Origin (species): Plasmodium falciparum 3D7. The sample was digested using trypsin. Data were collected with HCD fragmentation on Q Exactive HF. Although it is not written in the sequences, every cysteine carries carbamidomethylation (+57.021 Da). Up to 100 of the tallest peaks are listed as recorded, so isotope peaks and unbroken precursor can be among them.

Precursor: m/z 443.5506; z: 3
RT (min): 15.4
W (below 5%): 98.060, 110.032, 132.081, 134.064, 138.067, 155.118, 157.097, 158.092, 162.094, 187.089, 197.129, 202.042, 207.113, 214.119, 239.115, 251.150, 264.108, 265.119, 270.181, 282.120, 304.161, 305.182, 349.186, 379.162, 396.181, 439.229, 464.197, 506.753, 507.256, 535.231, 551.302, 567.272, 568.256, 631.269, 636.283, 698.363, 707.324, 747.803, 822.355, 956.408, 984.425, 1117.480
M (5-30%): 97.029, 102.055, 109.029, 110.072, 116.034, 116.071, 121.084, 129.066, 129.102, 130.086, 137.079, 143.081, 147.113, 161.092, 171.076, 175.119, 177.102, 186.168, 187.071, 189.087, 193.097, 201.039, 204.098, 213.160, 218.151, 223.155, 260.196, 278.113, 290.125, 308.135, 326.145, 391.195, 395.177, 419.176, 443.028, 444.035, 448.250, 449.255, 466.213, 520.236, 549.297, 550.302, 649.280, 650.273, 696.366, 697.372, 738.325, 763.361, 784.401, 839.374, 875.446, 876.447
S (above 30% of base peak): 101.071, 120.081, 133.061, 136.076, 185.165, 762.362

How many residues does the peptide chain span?
12 residues in total.

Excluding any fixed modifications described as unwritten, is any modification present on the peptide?
Modifications to report: none.

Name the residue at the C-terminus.
Arginine (R)

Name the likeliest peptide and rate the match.
GASTHILEESER
P(correct): 99%

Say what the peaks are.
101.07  a2
762.36  y6
110.07  H immonium
175.12  y1
875.45  y7
649.28  y5
520.24  y4
129.07  b2
391.20  y3
763.36  y6 iso1
102.06  E immonium
876.45  y7 iso1
158.09  y1-NH3
506.75  y8 2+
631.27  y5-H2O
507.26  y8 2+ iso1
304.16  y2

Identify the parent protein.
CCT-beta (PF3D7_0306800, O97247), residues 379 to 390.